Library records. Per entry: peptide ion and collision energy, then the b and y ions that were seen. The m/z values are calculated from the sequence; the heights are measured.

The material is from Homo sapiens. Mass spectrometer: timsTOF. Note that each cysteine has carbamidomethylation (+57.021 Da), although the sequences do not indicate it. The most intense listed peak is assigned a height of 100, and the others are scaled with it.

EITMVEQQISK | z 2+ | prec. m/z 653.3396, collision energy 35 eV
234.145/84 (y2)
344.182/49 (b3)
347.229/59 (y3)
574.291/100 (b5)
603.346/40 (y5)
732.389/33 (y6)
831.457/53 (y7)
962.498/61 (y8)
1063.545/65 (y9)

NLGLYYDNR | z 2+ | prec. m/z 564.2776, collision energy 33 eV
285.156/46 (b3)
289.162/24 (y2)
398.240/37 (b4)
561.303/60 (b5)
567.252/27 (y4)
730.315/72 (y5)
843.400/20 (y6)
900.421/100 (y7)

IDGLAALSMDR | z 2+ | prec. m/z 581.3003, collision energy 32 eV
399.224/18 (b4)
508.218/100 (y4)
621.302/66 (y5)
692.340/39 (y6)
763.377/30 (y7)
933.482/17 (y9)
1048.509/37 (y10)

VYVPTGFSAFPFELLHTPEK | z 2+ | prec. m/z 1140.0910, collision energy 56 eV
263.139/86 (b2)
373.208/100 (y3)
459.260/90 (b4)
474.256/62 (y4)
611.315/25 (y5)
617.329/68 (b6)
724.399/68 (y6)
764.398/55 (b7)
837.483/40 (y7)
966.525/72 (y8)
1069.535/84 (b10)
1210.647/9 (y10)

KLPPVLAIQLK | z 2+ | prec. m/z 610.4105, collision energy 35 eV
260.197/64 (y2)
501.340/43 (y4)
572.377/89 (y5)
685.461/100 (y6)
719.481/11 (b7)
784.529/66 (y7)
881.582/83 (y8)
960.624/22 (b9)
978.635/90 (y9)
1073.708/39 (b10)
1091.719/45 (y10)

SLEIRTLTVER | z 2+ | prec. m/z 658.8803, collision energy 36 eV
330.166/89 (b3)
443.250/30 (b4)
504.278/47 (y4)
617.362/31 (y5)
700.399/28 (b6)
813.483/47 (b7)
874.510/100 (y7)
987.595/47 (y8)

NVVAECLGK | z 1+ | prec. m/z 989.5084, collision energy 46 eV
477.249/100 (y4)
606.292/36 (y5)
673.297/19 (b6)
677.329/54 (y6)
786.381/49 (b7)
843.403/27 (b8)
875.466/42 (y8)

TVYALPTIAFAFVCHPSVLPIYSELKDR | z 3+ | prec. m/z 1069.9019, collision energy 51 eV
364.187/49 (b3)
418.241/36 (y3)
435.224/80 (b4)
548.308/96 (b5)
747.400/53 (y6)
758.922/57 (y13++)
827.452/57 (y14++)
859.492/59 (b8)
907.467/100 (y15++)
1030.535/44 (y17++)
1066.054/61 (y18++)
1120.600/34 (y9)
1175.107/56 (y20++)
1282.172/81 (y22++)
1330.699/83 (y23++)
1332.752/41 (y11)
1516.837/38 (y13)

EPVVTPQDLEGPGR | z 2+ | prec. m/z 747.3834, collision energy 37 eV
326.171/44 (b3)
329.193/34 (y3)
386.215/38 (y4)
425.239/60 (b4)
515.257/39 (y5)
526.287/22 (b5)
628.341/42 (y6)
743.368/41 (y7)
871.427/26 (y8)
968.480/100 (y9)
979.509/4 (b9)
1069.527/33 (y10)
1168.596/95 (y11)
1267.664/18 (y12)